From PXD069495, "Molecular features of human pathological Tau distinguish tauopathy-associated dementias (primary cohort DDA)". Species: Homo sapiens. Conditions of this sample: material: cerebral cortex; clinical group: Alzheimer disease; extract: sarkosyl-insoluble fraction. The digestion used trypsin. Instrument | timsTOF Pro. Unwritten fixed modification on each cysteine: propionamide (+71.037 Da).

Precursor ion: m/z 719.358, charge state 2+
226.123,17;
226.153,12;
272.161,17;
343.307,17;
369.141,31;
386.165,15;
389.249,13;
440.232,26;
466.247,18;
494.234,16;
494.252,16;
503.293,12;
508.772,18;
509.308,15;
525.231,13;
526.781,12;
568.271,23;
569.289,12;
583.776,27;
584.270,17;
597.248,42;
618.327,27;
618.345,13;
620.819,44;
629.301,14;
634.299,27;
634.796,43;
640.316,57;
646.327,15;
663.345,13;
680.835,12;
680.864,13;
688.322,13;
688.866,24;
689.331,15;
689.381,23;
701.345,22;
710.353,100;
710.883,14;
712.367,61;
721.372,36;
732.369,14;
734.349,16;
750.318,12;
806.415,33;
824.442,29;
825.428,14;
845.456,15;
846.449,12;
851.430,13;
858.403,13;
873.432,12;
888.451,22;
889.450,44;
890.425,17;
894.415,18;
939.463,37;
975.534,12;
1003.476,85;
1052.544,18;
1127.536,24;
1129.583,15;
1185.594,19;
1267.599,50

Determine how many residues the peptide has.
Its length is 12 residues.

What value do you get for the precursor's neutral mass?
1436.701 Da, from (m/z − 1.00728) × 2.

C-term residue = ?
R = arginine.

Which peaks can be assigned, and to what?
440.23 is y3 +QHR; 569.29 is y4 +E; 640.32 is y5 +A; 824.44 is y7 +LA; 939.46 is y8 +D; 1052.54 is y9 +L; 526.78 is y9(2+); 386.17 is b3 +QQE; 806.42 is y7-H2O; 646.33 is y11-H2O(2+); 369.14 is b3-NH3; 597.25 is b5-NH3; 851.43 is b8-H2O; 710.35 is precursor-H2O(2+)

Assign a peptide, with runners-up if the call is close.
QQELDLAAEQHR, 99%

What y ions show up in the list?
y3, y4, y5, y7, y8 and y9.

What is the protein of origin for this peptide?
Triple functional domain protein (TRIO, O75962), residues 889 to 900.

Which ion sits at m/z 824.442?
At m/z 824.442: y7, corresponding to the last 7 residues (LAAEQHR), charge 1+.

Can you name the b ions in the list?
b3.